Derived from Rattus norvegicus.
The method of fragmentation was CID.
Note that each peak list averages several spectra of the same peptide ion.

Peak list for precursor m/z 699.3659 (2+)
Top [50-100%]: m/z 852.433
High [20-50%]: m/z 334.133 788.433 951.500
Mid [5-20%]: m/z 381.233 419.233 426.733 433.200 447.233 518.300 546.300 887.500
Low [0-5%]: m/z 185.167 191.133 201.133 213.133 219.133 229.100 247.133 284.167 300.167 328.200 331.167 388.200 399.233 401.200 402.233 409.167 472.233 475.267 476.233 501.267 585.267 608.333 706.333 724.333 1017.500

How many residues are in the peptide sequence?
It contains 12 residues.

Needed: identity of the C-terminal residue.
Residue: lysine (K).

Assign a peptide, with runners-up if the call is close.
FADIVPM[+15.9949]NLPHK
P(correct): 99%

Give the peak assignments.
284.167	y2
334.133	b3
381.233	y3
426.733	y7^2
447.233	b4
518.300	a5
546.300	b5
608.333	y5
706.333	int(PM[+15.9949]NLPH)
788.433	y7-CH4SO
852.433	y7
887.500	y8-CH4SO
951.500	y8
1017.500	b9